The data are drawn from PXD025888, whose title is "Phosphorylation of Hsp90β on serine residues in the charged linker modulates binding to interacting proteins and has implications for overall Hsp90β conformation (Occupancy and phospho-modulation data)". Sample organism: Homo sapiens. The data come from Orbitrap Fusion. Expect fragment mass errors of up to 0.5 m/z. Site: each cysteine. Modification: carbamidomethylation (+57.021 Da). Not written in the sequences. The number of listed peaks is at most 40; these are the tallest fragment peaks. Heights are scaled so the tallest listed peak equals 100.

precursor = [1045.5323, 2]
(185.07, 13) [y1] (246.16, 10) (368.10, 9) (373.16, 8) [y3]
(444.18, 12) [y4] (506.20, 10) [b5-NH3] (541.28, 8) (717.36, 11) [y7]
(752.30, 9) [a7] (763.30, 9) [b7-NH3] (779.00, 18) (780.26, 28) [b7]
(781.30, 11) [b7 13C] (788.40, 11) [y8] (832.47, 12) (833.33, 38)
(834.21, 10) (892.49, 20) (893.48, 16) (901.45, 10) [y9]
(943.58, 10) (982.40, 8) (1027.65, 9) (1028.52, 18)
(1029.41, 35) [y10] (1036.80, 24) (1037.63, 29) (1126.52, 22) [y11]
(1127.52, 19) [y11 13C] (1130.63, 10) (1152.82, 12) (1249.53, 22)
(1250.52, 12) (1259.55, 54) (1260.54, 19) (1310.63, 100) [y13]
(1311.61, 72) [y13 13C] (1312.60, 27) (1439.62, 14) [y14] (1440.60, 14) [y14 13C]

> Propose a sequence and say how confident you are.
1. K[+8.0142]ANNSQEPSPQLASSVASTR[+10.0083] (99%)

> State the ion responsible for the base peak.
The signal at m/z 1310.63 is annotated y13: the last 13 residues (PSPQLASSVASTR), charge 1+.

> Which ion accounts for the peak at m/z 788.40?
The peak at m/z 788.40 is y8: the last 8 residues (ASSVASTR), charge 1+.